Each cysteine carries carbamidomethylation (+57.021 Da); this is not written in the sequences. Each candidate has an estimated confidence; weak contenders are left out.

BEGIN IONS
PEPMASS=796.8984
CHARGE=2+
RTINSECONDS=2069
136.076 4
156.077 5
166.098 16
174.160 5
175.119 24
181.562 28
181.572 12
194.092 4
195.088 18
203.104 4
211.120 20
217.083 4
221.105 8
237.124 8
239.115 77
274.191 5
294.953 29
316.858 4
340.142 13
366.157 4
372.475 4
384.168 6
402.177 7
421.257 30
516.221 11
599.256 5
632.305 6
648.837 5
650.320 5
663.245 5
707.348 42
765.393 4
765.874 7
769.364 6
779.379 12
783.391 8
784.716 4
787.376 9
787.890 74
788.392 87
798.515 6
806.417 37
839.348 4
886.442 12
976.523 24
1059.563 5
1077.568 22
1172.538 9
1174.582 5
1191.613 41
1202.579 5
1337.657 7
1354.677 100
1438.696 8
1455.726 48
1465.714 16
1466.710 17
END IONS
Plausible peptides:
- HTYNTK(ac)VGNDFVR 0.99
PTMs: acetylation on K6; Elemental formula: C70H105N21O22; Calculated monoisotopic mass: 1591.7743 Da; Intensity explained: 74%; Backbone bonds with an ion: 10 of 12; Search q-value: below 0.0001; From protein: Protein SNQ2 (SNQ2, P32568); Protein positions: 295-307; Observed mass: 1591.782 Da; Order not shown by the fragments: G8-D10
Explained peaks:
- 175.119: y1 +R
- 274.191: y2 +V
- 421.257: y3 +F
- 707.348: y6 +GND
- 806.417: y7 +V
- 976.523: y8 +K(ac)
- 1077.568: y9 +T
- 1191.613: y10 +N
- 1354.677: y11 +Y
- 1455.726: y12 +T
- 239.115: b2 +HT
- 402.177: b3 +Y
- 516.221: b4 +N
- 787.376: b6 +TK(ac)
- 886.442: b7 +V
- 1172.538: b10 +GND
- 1059.563: y9-18
- 1174.582: y10-17
- 1337.657: y11-17
- 1438.696: y12-17
- 221.105: b2-18
- 384.168: b3-18
- 599.256: b5-18
- 769.364: b6-18
- 211.120: a2
- 787.890: precursor-18^2+
- 136.076: imm. Y
- 788.392: precursor-18^2+ isotope

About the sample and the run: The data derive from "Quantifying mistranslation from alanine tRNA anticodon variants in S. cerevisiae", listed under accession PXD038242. Species of origin: Saccharomyces cerevisiae. Experimental condition: material: cells; medium: medium lacking leucine and uracil. For digestion, trypsin was used. Fragmentation by HCD; spectra measured on Orbitrap Eclipse.